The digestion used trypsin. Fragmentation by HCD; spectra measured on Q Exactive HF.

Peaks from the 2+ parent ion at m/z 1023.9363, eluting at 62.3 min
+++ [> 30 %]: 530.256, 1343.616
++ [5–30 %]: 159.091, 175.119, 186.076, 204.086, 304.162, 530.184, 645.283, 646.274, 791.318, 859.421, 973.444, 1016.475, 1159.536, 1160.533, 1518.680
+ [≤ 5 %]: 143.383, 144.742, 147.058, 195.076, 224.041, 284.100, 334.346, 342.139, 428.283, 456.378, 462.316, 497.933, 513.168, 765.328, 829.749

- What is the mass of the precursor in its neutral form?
  2045.858 Da, which is the difference m/z − 1.00728 multiplied by 2.

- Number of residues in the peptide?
  It contains 16 residues.

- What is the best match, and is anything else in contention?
  WNDNC[Propionamide]PSWNTIDPEER 99%

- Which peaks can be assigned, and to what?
  159.091 imm. W
175.119 y1+
284.100 b2-NH3+
304.162 y2+
513.168 b4-NH3+
530.256 y4+
645.283 y5+
859.421 y7+
973.444 y8+
1159.536 y9+
1160.533 y9+ iso1
1343.616 y11+

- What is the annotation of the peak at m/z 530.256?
  The peak at m/z 530.256 is assigned to y4+, which represents the last 4 residues (PEER), charge 1+.

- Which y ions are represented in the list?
  y1, y2, y4, y5, y7, y8, y9 and y11.

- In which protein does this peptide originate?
  Calpain-2 catalytic subunit (CAPN2, P17655), residues 297 to 312.